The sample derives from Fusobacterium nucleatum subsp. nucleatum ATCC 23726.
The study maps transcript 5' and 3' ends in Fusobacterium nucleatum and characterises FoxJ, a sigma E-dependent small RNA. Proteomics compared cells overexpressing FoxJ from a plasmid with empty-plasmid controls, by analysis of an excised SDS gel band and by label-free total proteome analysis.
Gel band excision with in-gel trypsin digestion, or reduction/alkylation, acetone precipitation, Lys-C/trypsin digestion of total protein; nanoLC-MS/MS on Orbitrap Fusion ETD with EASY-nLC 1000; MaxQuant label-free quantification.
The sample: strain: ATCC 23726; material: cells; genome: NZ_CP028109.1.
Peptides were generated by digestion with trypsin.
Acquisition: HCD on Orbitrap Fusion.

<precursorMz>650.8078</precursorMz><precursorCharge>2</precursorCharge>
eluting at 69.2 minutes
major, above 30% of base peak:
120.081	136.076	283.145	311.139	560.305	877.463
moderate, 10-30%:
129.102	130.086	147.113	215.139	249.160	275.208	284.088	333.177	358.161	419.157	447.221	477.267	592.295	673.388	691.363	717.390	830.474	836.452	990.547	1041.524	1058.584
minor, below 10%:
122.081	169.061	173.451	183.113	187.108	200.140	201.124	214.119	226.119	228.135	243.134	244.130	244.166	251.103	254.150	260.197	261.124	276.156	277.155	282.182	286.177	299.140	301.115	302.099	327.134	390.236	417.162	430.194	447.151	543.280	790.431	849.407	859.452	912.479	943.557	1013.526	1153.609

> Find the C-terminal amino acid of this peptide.
K (lysine).

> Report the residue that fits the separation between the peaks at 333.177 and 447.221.
The difference is 114.044, which corresponds to asparagine (N), residue mass 114.043.

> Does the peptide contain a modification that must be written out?
Modifications to report: none.

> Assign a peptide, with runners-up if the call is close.
EGDYYILNGEK - almost certain, 99%

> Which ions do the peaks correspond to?
129.10 (y1-H2O) | 130.09 (y1-NH3) | 136.08 (imm. Y) | 147.11 (y1) | 169.06 (b2-H2O) | 276.16 (y2) | 284.09 (b3-H2O) | 301.12 (internal NGE) | 302.10 (b3) | 333.18 (y3) | 430.19 (y4-NH3) | 447.15 (b4-H2O) | 447.22 (y4) | 543.28 (y5-NH3) | 560.31 (y5) | 673.39 (y6) | 836.45 (y7)
Likely interfering peptide: FYISVVDSDKK, charge 2, m/z 650.84; its peaks: 275.21 (y2) | 311.14 (b2) | 390.24 (y3) | 477.27 (y4) | 592.30 (y5) | 691.36 (y6) | 790.43 (y7) | 877.46 (y8) | 990.55 (y9) | 1153.61 (y10)